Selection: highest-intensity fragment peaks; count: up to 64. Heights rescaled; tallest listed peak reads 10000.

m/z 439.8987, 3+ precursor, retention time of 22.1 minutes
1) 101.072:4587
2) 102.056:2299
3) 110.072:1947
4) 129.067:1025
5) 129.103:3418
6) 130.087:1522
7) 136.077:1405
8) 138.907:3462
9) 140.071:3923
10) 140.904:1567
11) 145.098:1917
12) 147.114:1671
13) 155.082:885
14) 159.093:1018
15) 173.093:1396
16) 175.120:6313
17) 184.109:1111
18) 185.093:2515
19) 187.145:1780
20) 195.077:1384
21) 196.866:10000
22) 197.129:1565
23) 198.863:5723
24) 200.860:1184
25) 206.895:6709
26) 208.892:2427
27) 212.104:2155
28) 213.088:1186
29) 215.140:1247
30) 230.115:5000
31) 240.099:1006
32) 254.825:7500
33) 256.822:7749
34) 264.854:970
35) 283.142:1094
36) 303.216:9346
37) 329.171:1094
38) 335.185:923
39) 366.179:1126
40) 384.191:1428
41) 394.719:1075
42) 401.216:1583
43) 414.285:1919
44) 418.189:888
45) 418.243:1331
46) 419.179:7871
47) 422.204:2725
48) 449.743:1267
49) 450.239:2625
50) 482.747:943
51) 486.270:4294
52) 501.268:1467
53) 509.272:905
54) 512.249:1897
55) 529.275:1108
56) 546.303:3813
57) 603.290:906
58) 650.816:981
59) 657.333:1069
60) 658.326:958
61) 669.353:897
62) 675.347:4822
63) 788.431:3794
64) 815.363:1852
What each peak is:
* 303.216 = y2
* 175.120 = y1
* 230.115 = b2
* 675.347 = y5
* 101.072 = a1
* 546.303 = y4
* 788.431 = y6
* 450.239 = y7-17^2+
* 102.056 = Imm-E
* 212.104 = b2-18
* 512.249 = b5-18
* 401.216 = y3-17
* 384.191 = b4-18
* 418.243 = y3
* 449.743 = y7-18^2+
* 213.088 = b2-17
* 529.275 = y4-17
* 283.142 = b3-18
* 329.171 = y5-18^2+
* 394.719 = y6^2+
* 657.333 = y5-18
* 509.272 = y8^2+
Top candidate: QTATQLEQDKR (secure)
Modified residues: none
Cleavages seen: 8 of 10
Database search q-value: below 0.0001
Protein: Processing of GAS1 and ALP protein 2 (CAALFM_CR02700WA, Q5A214)
Species: Candida albicans
Measured neutral mass: 1316.674 Da
Order taken from the database: Q1-T2, T4-Q5

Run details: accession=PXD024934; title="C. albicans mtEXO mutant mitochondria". The sample derives from Candida albicans. The protease used was trypsin. MS2 spectra: HCD, acquired on LTQ Orbitrap Elite.